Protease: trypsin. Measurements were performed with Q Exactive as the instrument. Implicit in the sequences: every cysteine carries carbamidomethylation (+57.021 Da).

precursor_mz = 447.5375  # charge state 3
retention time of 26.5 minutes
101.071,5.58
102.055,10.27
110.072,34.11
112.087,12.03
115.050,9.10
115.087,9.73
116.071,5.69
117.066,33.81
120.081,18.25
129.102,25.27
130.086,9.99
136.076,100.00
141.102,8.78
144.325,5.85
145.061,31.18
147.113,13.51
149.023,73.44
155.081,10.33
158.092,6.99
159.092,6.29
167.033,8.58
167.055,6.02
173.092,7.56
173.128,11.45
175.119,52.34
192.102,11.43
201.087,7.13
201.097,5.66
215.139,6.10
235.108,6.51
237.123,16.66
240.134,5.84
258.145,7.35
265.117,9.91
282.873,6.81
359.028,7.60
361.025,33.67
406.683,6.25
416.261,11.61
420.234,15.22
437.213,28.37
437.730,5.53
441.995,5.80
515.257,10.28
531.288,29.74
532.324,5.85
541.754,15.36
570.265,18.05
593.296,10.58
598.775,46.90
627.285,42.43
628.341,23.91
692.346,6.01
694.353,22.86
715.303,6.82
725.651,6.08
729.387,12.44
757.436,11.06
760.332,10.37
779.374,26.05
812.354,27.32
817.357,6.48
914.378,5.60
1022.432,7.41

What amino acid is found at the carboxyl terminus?
Residue: arginine (R).

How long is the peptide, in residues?
Length: 13 residues.

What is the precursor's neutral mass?
Subtract 1.00728 from the m/z and multiply the result by 3: 1339.591 Da.

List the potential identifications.
SGGGGGRPYDFDR
How sure: 99%

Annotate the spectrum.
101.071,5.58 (none)
102.055,10.27 (none)
110.072,34.11 (none)
112.087,12.03 (R-NH3 immonium)
115.050,9.10 (int(GG))
115.087,9.73 (none)
116.071,5.69 (none)
117.066,33.81 (a2)
120.081,18.25 (F immonium)
129.102,25.27 (none)
130.086,9.99 (none)
136.076,100.00 (Y immonium)
141.102,8.78 (none)
144.325,5.85 (none)
145.061,31.18 (b2)
147.113,13.51 (none)
149.023,73.44 (none)
155.081,10.33 (none)
158.092,6.99 (y1-NH3)
159.092,6.29 (none)
167.033,8.58 (none)
167.055,6.02 (none)
173.092,7.56 (none)
173.128,11.45 (none)
175.119,52.34 (y1)
192.102,11.43 (none)
201.087,7.13 (none)
201.097,5.66 (none)
215.139,6.10 (none)
235.108,6.51 (none)
237.123,16.66 (none)
240.134,5.84 (none)
258.145,7.35 (none)
265.117,9.91 (none)
282.873,6.81 (none)
359.028,7.60 (none)
361.025,33.67 (none)
406.683,6.25 (y6 2+)
416.261,11.61 (none)
420.234,15.22 (none)
437.213,28.37 (y3)
437.730,5.53 (none)
441.995,5.80 (none)
515.257,10.28 (none)
531.288,29.74 (none)
532.324,5.85 (none)
541.754,15.36 (y9 2+)
570.265,18.05 (y10 2+)
593.296,10.58 (none)
598.775,46.90 (y11 2+)
627.285,42.43 (y12 2+)
628.341,23.91 (none)
692.346,6.01 (none)
694.353,22.86 (none)
715.303,6.82 (y5)
725.651,6.08 (none)
729.387,12.44 (none)
757.436,11.06 (none)
760.332,10.37 (none)
779.374,26.05 (none)
812.354,27.32 (y6)
817.357,6.48 (none)
914.378,5.60 (none)
1022.432,7.41 (none)

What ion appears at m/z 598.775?
The ion y11 2+ accounts for m/z 598.775: the last 11 residues (GGGGRPYDFDR), charge 2+.

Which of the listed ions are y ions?
y1, y3, y5, y6, y9, y10, y11 and y12.

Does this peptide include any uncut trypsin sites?
No, none.

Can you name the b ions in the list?
b2.